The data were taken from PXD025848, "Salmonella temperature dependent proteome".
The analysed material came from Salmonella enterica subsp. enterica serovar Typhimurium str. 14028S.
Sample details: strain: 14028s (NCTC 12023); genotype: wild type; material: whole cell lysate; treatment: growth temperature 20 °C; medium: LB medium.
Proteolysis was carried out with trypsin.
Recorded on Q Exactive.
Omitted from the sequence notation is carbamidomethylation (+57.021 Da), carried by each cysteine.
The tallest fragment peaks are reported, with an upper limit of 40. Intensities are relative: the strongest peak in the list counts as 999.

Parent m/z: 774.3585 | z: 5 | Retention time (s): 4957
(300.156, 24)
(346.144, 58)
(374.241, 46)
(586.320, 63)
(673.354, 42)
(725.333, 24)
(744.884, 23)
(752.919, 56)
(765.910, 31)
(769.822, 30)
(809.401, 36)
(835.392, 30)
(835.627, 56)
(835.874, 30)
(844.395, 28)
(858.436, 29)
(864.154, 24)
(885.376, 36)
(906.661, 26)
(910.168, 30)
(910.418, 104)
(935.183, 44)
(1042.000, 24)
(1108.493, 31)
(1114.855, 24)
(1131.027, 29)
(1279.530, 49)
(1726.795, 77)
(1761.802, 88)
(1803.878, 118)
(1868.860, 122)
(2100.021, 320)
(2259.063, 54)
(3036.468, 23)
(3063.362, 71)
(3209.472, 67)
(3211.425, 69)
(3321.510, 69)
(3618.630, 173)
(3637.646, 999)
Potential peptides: {"MVDALQFHEEHGDVCPAQWEKGKEGMNASPDGVAK": "probable"}
PTMs: only the fixed ones; Precursor error: +2.9 ppm; Share of listed intensity explained: 66%; Bonds covered: 13 of 34; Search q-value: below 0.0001; Measured neutral mass: 3866.756 Da
Annotation:
374.241: y(4)
586.320: y(6) +PD
673.354: y(7) +S
858.436: y(9) +NA
744.884: y(15) 2+
809.401: y(16) 2+ +E
1803.878: y(17) +W
2100.021: y(20) +PAQ
844.395: y(24) 3+
3063.362: y(28)
1761.802: y(32) 2+
3637.646: y(33) +D
1868.860: y(34) 2+ +V
346.144: b(3) +MVD
1042.000: y(20)-NH3 2+
3321.510: y(30)-NH3
300.156: int. DAL